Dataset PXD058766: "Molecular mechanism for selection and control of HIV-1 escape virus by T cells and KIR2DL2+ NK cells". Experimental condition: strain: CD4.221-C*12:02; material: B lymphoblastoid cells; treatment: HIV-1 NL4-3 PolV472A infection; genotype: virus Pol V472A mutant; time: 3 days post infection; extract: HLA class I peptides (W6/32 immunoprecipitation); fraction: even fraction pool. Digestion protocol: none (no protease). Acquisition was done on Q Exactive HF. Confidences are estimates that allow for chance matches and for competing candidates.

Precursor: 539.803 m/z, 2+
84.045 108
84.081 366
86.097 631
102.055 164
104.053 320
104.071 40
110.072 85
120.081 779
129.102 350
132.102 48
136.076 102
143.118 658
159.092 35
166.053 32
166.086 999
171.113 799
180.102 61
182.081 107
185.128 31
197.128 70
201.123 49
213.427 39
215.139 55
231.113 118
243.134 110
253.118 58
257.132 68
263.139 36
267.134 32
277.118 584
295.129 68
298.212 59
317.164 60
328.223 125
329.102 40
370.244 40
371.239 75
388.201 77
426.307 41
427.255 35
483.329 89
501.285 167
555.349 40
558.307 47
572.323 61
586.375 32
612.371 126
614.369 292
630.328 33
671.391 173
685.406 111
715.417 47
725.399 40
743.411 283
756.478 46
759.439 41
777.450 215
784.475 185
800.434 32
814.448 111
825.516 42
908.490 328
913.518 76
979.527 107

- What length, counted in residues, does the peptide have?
  10 residues in total.

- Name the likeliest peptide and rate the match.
  - VAMGKALLEF: 0.99

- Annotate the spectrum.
    84.045 Imm-E-H2O
  84.081 Imm-K-NH3
  86.097 Imm-L/I
  102.055 Imm-E
  104.053 Imm-M
  120.081 Imm-F
  143.118 a(2)
  166.086 y(1)
  171.113 b(2)
  185.128 int(AL)
  215.139 int(LE-CO)
  243.134 int(LE)
  277.118 y(2)-H2O
  295.129 y(2)
  298.212 int(ALL)
  317.164 int(MGK)
  370.244 int(GKAL)
  388.201 int(AMGK)
  426.307 int(KALL)
  427.255 int(ALLE)
  558.307 b(6)
  671.391 b(7)
  756.478 a(8)
  759.439 y(7)-H2O
  777.450 y(7)
  784.475 b(8)
  908.490 y(8)
  913.518 b(9)
  979.527 y(9)